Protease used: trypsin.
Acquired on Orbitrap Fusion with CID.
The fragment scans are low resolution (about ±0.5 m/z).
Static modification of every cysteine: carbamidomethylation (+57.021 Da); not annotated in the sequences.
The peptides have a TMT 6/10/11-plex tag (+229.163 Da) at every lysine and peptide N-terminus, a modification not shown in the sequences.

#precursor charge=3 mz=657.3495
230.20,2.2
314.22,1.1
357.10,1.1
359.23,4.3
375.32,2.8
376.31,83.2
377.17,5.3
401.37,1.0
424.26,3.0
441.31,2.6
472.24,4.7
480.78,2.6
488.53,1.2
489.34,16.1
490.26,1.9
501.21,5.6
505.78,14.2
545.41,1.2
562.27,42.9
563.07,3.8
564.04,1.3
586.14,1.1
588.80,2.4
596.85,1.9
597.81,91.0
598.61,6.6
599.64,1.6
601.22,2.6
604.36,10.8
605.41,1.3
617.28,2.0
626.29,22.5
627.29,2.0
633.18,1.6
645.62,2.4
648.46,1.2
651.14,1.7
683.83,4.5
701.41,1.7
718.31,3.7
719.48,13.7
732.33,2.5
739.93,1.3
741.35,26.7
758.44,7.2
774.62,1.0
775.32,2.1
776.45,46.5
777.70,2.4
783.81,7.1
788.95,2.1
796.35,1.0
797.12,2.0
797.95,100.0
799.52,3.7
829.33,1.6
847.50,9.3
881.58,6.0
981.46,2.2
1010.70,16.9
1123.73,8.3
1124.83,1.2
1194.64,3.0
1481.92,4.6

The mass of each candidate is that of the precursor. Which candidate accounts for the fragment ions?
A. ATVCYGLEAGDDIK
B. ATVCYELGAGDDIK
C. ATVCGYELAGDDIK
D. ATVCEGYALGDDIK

C; ATVCGYELAGDDIK. In terms of matched b and y ions, the counts are 14 for A, 11 for B, 17 for C and 13 for D.

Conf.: very strong
Peak annotations:
| m/z | ion |
|---|---|
| 359.23 | y1-NH3+ |
| 376.31 | y1+ |
| 377.17 | y1+ M+1 |
| 424.26 | y6++ |
| 480.78 | y7++ |
| 489.34 | y2+ |
| 490.26 | y2+ M+1 |
| 501.21 | b3+ |
| 505.78 | b7++ |
| 562.27 | b8++ |
| 588.80 | b9-H2O++ |
| 597.81 | b9++ |
| 604.36 | y3+ |
| 605.41 | y3+ M+1 |
| 626.29 | b10++ |
| 683.83 | b11++ |
| 718.31 | b5+ |
| 719.48 | y4+ |
| 732.33 | b12-H2O++ |
| 741.35 | b12++ |
| 758.44 | y5-H2O+ |
| 776.45 | y5+ |
| 788.95 | b13-H2O++ |
| 797.95 | b13++ |
| 847.50 | y6+ |
| 881.58 | b6+ |
| 1010.70 | b7+ |
| 1123.73 | b8+ |
| 1124.83 | b8+ M+1 |
| 1194.64 | b9+ |
| 1481.92 | b12+ |